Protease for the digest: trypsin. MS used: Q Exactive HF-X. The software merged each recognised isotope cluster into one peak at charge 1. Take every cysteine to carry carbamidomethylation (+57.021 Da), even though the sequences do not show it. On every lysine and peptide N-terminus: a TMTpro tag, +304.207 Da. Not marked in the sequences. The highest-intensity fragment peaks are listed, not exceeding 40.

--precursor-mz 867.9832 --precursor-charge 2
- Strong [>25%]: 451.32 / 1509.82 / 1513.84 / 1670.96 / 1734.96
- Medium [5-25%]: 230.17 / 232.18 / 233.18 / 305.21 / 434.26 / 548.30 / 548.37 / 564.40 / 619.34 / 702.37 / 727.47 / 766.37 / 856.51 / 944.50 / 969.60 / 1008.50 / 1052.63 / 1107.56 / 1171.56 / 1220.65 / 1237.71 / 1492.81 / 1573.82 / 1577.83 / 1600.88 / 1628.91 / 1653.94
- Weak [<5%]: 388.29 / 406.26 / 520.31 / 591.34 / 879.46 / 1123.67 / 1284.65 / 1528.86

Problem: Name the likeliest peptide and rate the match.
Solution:
#1 ENAM(ox)LEYLK - 0.99

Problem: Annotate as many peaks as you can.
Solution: 451.32 y1 +K, 564.40 y2 +L, 727.47 y3 +Y, 856.51 y4 +E, 969.60 y5 +L, 434.26 b1 +E, 548.30 b2 +N, 619.34 b3 +A, 766.37 b4 +M(ox), 879.46 b5 +L, 1008.50 b6 +E, 1171.56 b7 +Y, 1284.65 b8 +L, 1052.63 y6-CH4SO, 1123.67 y7-CH4SO, 1237.71 y8-CH4SO, 702.37 b4-CH4SO, 944.50 b6-CH4SO, 1107.56 b7-CH4SO, 1220.65 b8-CH4SO, 406.26 a1, 520.31 a2, 591.34 a3, 1734.96 precursor, 305.21 cleaved tag

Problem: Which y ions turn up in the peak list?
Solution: y1, y2, y3, y4 and y5.

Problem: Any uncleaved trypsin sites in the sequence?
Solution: Missed sites: 0.

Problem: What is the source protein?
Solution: Ezrin isoform X1 (EZR, A0A9F3QSZ1), residues 185 to 193.

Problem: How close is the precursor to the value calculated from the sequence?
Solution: The theoretical m/z is 867.9832, which gives an error of 0.0 ppm.